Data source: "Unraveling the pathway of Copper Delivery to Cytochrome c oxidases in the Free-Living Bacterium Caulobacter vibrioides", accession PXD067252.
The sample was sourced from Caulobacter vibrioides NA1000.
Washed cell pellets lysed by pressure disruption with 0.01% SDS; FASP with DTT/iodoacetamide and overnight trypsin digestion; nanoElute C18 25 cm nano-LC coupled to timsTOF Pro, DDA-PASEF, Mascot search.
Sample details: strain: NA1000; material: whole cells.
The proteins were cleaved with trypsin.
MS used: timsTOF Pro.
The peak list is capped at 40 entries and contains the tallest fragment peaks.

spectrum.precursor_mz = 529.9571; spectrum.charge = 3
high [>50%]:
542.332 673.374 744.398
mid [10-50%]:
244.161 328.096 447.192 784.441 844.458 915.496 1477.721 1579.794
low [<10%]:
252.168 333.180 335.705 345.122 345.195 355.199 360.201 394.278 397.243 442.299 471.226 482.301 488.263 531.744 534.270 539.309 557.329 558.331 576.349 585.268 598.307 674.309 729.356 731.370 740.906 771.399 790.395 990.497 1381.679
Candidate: LKLSDMGVAMGLQPK (prob. 90%)
Mods: none
Precursor error: -1.9 ppm
Matched intensity: 56%
Cleavages seen: 6 of 14
From protein: Nonspecific lipid-transfer protein (CCNA_02337, A0A0H3CBU0)
Position in protein: 79-93
Protein's organism: Caulobacter vibrioides
Residues whose order the peaks leave open: L1-S4, M6-V8, G11-Q13, P14-K15
Assigned peaks: 244.161 -> y2, 355.199 -> y3-NH3, 442.299 -> b4, 447.192 -> int(LSDM), 539.309 -> b5-H2O, 542.332 -> y5, 557.329 -> b5, 673.374 -> y6, 744.398 -> y7, 844.458 -> b8, 915.496 -> b9